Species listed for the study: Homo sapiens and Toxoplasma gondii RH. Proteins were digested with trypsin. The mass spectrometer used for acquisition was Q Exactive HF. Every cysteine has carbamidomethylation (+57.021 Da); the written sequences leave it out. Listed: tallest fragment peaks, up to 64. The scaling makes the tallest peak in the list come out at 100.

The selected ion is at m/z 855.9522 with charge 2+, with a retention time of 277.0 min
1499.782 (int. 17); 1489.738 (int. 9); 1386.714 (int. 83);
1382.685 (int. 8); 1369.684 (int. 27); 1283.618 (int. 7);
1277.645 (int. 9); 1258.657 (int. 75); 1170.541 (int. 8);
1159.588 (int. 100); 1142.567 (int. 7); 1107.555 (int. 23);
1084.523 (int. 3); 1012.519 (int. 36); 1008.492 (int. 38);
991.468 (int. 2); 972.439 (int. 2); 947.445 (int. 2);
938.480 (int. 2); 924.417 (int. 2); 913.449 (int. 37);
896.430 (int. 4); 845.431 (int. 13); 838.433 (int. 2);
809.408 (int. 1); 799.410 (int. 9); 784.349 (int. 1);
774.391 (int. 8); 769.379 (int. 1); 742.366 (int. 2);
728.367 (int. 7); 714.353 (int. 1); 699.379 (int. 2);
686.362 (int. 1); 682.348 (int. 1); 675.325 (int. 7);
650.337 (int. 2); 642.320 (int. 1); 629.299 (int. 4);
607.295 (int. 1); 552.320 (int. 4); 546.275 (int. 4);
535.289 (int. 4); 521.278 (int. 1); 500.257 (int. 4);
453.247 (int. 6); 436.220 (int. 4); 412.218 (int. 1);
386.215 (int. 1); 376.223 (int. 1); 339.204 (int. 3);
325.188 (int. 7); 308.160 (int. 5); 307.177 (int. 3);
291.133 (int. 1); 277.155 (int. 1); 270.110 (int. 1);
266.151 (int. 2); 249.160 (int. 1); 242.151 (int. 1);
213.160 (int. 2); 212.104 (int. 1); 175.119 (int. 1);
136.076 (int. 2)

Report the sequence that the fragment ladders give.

Precursor neutral mass is 1709.890 Da (m/z 855.9522, charge state 2+).

y series read C-terminus first; origin at water plus a proton (19.018):
y1 175.119: +156.101 = R
y? 386.215: +211.096 = a gap, perhaps N + P
y? 500.257: +114.042 = N
y? 629.299: +129.042 = E
y? 728.367: +99.068 = V
y? 799.410: +71.043 = A
y? 913.449: +114.039 = N
y? 1012.519: +99.070 = V
y? 1159.588: +147.069 = F
y? 1258.657: +99.069 = V
y? 1386.714: +128.057 = Q
y? 1499.782: +113.068 = L/I
MH+ - last y ion: 211.12 = a gap, perhaps N + P

Beginning at a proton (1.007), read the b ions from the N-terminus:
b2 212.104: +211.097 = a gap, perhaps N + P
b3 325.188: +113.084 = L/I
b4 453.247: +128.059 = Q
b5 552.320: +99.073 = V
b6 699.379: +147.059 = F

Combined: <gap 211.097>LQVFVNAVEN<gap 211.096>R. These steps give only the mass of each gap. I and L are not distinguished.

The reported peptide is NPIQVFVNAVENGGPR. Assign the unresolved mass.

The gap of 211.097 is NP, calculated 211.096.
The gap of 211.096 is GGP, calculated 211.096.
Calculated mass 1709.885 Da; observed 1709.890 Da.

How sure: high, 99%
Peaks accounted for:
| m/z | ion |
|---|---|
| 175.119 | y1 |
| 212.104 | b2 |
| 242.151 | int IQ |
| 307.177 | b3-H2O |
| 308.160 | b3-NH3 |
| 325.188 | b3 |
| 339.204 | int PIQ |
| 386.215 | y4 |
| 436.220 | b4-NH3 |
| 453.247 | b4 |
| 500.257 | y5 |
| 535.289 | b5-NH3 |
| 552.320 | b5 |
| 629.299 | y6 |
| 682.348 | b6-NH3 |
| 699.379 | b6 |
| 728.367 | y7 |
| 799.410 | y8 |
| 896.430 | y9-NH3 |
| 913.449 | y9 |
| 1012.519 | y10 |
| 1142.567 | y11-NH3 |
| 1159.588 | y11 |
| 1258.657 | y12 |
| 1369.684 | y13-NH3 |
| 1386.714 | y13 |
| 1499.782 | y14 |